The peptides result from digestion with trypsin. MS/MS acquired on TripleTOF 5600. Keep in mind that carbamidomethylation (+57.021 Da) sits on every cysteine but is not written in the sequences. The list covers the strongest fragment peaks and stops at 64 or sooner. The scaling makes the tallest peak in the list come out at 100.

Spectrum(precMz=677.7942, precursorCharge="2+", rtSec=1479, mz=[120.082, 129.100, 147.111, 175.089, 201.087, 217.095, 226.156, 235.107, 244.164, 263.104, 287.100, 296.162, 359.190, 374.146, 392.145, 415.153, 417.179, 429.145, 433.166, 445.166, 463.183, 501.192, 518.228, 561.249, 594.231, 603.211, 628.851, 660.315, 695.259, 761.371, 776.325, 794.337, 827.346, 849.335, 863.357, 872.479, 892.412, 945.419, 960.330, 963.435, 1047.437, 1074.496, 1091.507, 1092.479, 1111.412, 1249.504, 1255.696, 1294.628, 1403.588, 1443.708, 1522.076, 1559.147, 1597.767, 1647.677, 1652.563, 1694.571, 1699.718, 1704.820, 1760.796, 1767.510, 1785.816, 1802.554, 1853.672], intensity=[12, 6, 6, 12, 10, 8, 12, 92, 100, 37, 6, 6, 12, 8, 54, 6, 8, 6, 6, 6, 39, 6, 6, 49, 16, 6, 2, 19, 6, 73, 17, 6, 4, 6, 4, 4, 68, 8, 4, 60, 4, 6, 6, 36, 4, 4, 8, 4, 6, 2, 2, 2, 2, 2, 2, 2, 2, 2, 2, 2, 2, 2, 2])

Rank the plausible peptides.
1. DFEAMTVSDDPK (high)

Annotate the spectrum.
147.111 y1, 244.164 y2, 359.190 y3, 561.249 y5, 660.315 y6, 761.371 y7, 892.412 y8, 963.435 y9, 1092.479 y10, 263.104 b2, 392.145 b3, 463.183 b4, 594.231 b5, 695.259 b6, 794.337 b7, 1111.412 b10, 129.100 y1-H2O, 945.419 y9-H2O, 1074.496 y10-H2O, 445.166 b4-H2O, 776.325 b7-H2O, 863.357 b8-H2O, 235.107 a2, 201.087 int EA, 120.082 F immonium

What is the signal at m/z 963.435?
m/z 963.435 is assigned as y9, that is, the last 9 residues (AMTVSDDPK), charge 1+.

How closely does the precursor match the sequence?
m/z calculated: 677.7952. Resulting error: -1.5 ppm.

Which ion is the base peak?
The peak at m/z 244.164 is the ion y2, which here means the last 2 residues (PK), charge 1+.

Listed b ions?
b2, b3, b4, b5, b6, b7 and b10.